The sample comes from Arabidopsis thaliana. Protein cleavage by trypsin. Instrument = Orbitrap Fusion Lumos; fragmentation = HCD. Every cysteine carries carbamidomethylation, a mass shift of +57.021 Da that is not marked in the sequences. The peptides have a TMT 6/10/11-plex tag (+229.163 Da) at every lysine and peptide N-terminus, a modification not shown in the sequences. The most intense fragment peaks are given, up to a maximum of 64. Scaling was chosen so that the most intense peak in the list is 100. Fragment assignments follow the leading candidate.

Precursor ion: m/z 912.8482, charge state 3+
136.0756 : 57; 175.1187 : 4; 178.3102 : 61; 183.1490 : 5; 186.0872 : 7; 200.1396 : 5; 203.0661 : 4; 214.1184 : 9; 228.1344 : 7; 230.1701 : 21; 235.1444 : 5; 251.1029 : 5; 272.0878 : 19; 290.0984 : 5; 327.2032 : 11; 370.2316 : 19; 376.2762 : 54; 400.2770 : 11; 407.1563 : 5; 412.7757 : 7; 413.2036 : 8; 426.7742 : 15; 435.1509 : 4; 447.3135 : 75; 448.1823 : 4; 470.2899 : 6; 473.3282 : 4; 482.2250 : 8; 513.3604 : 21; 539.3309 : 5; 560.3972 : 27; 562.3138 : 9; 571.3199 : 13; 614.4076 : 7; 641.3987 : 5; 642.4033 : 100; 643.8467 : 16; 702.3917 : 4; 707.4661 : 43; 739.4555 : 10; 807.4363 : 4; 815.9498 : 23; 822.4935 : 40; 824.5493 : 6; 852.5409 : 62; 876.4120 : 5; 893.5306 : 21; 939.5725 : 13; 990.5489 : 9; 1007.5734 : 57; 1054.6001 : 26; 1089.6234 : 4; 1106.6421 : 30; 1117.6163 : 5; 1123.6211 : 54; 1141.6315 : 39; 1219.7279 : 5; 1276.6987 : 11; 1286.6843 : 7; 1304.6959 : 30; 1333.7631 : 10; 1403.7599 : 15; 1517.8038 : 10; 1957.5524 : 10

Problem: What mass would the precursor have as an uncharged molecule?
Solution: The value is 2735.523 Da, the product of (m/z − 1.00728) and 3.

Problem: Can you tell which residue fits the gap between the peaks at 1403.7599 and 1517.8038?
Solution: Gap 114.0439: asparagine (N), residue mass 114.0429.

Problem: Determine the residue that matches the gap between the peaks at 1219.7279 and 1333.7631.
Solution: Between the peaks lies a gap of 114.0352, matching asparagine (N), for which the residue mass is 114.0429.

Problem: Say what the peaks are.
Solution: imm. Y = 136.0756; NA internal = 186.0872; NL-CO internal = 200.1396; SD internal = 203.0661; VN internal = 214.1184; NL internal = 228.1344; cleaved tag = 230.1701; SY internal = 251.1029; SDS-H2O internal = 272.0878; SDS internal = 290.0984; VNL internal = 327.2032; y1 = 376.2762; b2 = 400.2770; PISD internal = 413.2036; y2 = 447.3135; NADF internal = 448.1823; b3 = 513.3604; y3 = 560.3972; a4 = 614.4076; b4 = 642.4033; y4 = 707.4661; b5 = 739.4555; y5 = 822.4935; a6 = 824.5493; b6 = 852.5409; y6 = 893.5306; b7 = 939.5725; y7-NH3 = 990.5489; y7 = 1007.5734; b8 = 1054.6001; y8-NH3 = 1089.6234; y8 = 1106.6421; b9-H2O = 1123.6211; b9 = 1141.6315; y9 = 1219.7279; a10 = 1276.6987; b10-H2O = 1286.6843; b10 = 1304.6959; y10 = 1333.7631; b11 = 1403.7599; b12 = 1517.8038

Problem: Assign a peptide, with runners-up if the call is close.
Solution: GIIEPISDSYVNLVNADFIAK, near certain

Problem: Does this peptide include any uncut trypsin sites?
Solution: Zero missed sites.

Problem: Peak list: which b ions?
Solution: b2, b3, b4, b5, b6, b7, b8, b9, b10, b11 and b12.

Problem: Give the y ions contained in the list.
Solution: y1, y2, y3, y4, y5, y6, y7, y8, y9 and y10.

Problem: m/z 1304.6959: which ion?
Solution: m/z 1304.6959, ion b10, the first 10 residues (GIIEPISDSY), charge 1+.